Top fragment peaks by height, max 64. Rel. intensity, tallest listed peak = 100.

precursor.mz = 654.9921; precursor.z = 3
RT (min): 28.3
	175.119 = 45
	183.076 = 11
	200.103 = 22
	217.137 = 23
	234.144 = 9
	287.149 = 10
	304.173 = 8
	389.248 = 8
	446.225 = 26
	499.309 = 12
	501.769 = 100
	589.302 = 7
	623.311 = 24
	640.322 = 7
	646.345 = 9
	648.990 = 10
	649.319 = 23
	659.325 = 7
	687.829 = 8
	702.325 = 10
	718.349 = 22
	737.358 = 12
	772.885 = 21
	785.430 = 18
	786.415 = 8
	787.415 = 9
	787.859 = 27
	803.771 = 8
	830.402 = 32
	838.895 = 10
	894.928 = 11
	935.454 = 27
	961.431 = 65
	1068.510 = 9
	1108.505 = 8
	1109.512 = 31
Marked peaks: y1+ +R = 175.119; y3+ +TL = 389.248; y6+ +AGE = 646.345; y9++ +AER = 501.769; y12++ +AGD = 623.311; y13++ +E = 687.829; y14++ +V = 737.358; y15++ +A = 772.885; y16++ +D = 830.402; b2+ +FR = 304.173; b5+ +DAV = 589.302; b6+ +E = 718.349; b9+ +AGD = 961.431; b15++ = 787.859; b17++ +TL = 894.928; y7-NH3+ = 785.430; b2-NH3+ = 287.149; p-H2O+++ = 648.990; p-NH3+++ = 649.319
Sequence: FRDAVEAGDAERAGETLR
ID confidence: near certain, 99%
Modifications: none
Chemical formula: C81H131N27O30
Precursor error: -0.5 ppm
Neutral mass: 1961.954 Da
Stretches of unproven order: F1-R2, A7-D9, A10-R12, A13-E15, T16-L17

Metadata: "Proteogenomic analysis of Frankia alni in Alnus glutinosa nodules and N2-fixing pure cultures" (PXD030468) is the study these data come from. The sample originates from Frankia alni. Conditions of this sample: strain: ACN14a. Digest: trypsin. Source instrument: Q Exactive HF.